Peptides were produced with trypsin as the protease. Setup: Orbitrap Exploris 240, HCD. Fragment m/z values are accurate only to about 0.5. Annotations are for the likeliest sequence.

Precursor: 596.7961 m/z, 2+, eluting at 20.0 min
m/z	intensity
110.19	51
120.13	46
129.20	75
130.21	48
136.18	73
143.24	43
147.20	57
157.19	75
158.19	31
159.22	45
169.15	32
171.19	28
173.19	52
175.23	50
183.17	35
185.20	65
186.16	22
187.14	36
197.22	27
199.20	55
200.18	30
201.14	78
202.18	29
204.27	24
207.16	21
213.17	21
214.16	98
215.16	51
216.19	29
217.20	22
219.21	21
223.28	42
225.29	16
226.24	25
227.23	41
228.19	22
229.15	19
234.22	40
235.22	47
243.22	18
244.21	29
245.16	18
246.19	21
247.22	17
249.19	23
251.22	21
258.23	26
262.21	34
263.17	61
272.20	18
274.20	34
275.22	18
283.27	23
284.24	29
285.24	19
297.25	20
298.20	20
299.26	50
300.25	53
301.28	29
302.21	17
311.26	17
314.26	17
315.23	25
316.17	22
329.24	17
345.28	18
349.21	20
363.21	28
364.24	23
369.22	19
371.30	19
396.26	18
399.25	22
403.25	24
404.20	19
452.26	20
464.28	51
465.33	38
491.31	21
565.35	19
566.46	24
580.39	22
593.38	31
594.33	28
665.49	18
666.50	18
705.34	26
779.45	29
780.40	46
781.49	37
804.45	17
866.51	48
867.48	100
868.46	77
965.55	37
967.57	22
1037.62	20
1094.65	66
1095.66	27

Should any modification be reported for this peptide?
Modifications to report: none.

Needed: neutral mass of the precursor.
1191.578 Da, obtained as 2 × (m/z − 1.00728).

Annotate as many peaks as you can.
m/z 147.20: y(1) +K
m/z 262.21: y(2) +D
m/z 363.21: y(3) +T
m/z 464.28: y(4) +T
m/z 593.38: y(5) +E
m/z 297.25: y(5)++
m/z 779.45: y(6) +W
m/z 866.51: y(7) +S
m/z 157.19: b(2) +VG
m/z 214.16: b(3) +G
m/z 244.21: y(2)-H2O
m/z 345.28: y(3)-H2O
m/z 396.26: b(5)-H2O
m/z 129.20: a(2)
m/z 159.22: immonium W

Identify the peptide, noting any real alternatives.
VGGLSWETTDK [99%]

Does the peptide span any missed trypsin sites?
Zero missed sites.

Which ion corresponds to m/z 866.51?
The signal at m/z 866.51 is annotated y(7): the last 7 residues (SWETTDK), charge 1+.

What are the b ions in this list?
b2 and b3.

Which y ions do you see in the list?
y1, y2, y3, y4, y5, y6 and y7.